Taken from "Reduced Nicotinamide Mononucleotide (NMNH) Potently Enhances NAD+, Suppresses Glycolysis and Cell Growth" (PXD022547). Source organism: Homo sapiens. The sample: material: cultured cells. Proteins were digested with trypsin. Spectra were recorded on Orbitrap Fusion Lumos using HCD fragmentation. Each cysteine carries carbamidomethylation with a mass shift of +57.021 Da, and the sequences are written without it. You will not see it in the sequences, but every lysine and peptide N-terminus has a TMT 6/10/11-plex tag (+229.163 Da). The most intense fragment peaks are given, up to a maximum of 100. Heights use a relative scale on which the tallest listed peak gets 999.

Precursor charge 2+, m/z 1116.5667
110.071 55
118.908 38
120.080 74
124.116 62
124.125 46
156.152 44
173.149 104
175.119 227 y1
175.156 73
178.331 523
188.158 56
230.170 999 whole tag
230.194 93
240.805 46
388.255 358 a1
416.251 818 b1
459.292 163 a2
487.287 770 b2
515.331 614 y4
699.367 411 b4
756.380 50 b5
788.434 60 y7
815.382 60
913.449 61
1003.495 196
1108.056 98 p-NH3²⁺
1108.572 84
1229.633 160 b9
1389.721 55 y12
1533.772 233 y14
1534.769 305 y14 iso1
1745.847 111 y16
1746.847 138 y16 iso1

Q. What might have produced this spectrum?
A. WAPDGSCILTNSADNILR - 99%

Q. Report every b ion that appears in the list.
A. b1, b2, b4, b5 and b9.

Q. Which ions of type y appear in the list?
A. y1, y4, y7, y12, y14 and y16.